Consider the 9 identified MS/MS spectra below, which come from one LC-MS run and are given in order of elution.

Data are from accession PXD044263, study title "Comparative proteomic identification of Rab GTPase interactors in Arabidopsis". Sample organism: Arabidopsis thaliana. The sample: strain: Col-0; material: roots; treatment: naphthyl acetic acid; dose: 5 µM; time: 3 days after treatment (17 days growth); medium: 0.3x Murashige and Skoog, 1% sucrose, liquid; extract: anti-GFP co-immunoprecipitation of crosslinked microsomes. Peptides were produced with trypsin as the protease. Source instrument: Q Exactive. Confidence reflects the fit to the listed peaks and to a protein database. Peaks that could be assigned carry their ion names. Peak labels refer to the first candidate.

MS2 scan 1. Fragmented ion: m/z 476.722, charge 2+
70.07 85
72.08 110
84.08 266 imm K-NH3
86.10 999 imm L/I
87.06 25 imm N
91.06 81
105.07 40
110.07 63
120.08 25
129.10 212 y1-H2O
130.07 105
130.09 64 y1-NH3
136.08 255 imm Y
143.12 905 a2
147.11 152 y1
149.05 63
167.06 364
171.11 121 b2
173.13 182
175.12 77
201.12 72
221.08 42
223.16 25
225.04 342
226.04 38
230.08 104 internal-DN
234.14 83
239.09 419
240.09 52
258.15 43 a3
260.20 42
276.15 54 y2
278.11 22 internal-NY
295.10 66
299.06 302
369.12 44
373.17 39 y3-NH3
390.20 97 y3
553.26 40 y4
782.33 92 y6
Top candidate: GLDNYNEK, near certain

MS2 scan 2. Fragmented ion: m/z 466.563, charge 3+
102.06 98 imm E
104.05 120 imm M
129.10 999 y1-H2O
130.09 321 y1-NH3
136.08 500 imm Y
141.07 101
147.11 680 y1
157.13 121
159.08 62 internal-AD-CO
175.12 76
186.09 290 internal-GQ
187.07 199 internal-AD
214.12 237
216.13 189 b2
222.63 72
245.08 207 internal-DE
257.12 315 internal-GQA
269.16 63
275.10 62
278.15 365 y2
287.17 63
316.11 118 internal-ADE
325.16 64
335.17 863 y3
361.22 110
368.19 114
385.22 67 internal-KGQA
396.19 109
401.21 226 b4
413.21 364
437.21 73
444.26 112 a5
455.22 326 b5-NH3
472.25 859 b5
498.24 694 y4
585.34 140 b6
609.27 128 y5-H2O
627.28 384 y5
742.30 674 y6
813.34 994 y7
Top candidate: SKGQALADEYGMK, near certain

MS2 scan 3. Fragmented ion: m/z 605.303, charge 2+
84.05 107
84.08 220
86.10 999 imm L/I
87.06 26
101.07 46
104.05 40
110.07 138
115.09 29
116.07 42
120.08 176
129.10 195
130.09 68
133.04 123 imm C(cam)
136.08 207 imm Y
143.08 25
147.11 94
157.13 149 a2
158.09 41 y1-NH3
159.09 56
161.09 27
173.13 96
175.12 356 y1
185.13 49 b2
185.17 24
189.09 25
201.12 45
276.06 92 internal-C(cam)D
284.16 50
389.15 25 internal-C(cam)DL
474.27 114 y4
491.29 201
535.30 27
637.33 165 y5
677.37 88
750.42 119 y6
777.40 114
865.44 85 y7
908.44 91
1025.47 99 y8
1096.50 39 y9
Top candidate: LAC(cam)DLYALDR, near certain

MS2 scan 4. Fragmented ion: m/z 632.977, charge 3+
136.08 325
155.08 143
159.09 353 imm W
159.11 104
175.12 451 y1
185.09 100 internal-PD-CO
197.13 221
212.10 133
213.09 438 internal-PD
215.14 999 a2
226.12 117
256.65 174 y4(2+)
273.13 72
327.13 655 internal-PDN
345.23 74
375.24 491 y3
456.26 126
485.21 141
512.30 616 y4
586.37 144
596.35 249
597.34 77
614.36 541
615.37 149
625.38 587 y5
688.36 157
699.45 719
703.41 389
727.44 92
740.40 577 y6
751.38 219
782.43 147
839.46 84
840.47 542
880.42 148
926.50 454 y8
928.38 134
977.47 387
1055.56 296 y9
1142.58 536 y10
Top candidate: EIPDNWSESVDIHSLR, near certain

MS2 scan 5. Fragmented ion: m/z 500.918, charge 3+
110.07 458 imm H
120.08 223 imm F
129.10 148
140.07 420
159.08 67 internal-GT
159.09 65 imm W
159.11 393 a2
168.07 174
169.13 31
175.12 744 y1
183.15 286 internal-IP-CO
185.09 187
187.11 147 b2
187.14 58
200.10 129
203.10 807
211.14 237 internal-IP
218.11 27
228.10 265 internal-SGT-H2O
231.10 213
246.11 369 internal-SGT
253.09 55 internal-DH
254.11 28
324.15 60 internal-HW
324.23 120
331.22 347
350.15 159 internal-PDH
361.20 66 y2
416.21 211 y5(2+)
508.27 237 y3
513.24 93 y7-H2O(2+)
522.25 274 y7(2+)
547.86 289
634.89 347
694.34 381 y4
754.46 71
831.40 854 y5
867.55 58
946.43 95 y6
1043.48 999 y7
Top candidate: VSGTIPDHWFWR, near certain

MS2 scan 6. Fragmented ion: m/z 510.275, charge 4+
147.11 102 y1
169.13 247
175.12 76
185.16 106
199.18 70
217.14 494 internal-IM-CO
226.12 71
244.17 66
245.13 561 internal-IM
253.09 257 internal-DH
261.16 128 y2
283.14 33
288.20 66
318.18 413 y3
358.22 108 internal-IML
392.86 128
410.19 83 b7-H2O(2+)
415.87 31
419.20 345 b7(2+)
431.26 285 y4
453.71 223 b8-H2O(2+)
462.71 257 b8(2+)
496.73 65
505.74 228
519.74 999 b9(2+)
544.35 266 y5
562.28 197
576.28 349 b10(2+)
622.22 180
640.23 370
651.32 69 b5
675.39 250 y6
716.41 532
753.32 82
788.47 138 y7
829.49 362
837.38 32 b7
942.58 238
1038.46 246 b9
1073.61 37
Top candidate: ELRDHADSNIVIMLIGNK, near certain

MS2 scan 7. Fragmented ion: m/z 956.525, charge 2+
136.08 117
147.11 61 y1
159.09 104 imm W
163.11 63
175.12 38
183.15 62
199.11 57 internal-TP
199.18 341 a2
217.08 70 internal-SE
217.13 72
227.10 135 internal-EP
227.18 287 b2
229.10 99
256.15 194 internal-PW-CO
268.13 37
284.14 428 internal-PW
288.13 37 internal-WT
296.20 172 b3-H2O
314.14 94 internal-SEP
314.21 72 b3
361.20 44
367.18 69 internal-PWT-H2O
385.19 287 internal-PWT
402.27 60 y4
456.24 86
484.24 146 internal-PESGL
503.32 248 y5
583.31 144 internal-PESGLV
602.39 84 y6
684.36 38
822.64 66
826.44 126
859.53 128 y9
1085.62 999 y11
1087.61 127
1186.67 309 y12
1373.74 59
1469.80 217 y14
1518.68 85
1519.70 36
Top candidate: LLSEPWTPESGLVTAALK, near certain

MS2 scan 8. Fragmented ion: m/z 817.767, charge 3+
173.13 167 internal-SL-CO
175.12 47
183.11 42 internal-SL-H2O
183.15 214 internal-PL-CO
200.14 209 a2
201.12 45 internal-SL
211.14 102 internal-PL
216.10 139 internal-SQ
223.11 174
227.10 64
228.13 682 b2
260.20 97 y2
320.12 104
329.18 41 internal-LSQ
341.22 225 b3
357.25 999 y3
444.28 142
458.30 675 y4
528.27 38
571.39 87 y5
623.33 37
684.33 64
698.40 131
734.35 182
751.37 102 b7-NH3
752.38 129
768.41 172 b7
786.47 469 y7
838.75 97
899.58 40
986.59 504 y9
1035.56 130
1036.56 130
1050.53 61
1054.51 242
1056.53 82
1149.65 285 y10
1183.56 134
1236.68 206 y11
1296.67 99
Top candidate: LNLANNQFTGAASYSLSQITPLK, near certain

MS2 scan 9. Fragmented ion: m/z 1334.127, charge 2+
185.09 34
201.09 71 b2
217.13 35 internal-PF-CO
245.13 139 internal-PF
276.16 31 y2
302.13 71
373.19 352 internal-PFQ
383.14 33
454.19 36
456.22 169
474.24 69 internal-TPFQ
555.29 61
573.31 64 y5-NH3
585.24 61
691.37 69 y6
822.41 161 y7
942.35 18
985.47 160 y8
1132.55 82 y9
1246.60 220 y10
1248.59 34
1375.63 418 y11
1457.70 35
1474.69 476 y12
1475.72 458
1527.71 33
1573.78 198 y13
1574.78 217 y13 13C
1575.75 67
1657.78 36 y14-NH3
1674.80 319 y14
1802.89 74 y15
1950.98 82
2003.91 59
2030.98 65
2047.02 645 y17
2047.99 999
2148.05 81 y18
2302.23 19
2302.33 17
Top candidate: EAMSTTPFQTVVENFYMTNSITR, near certain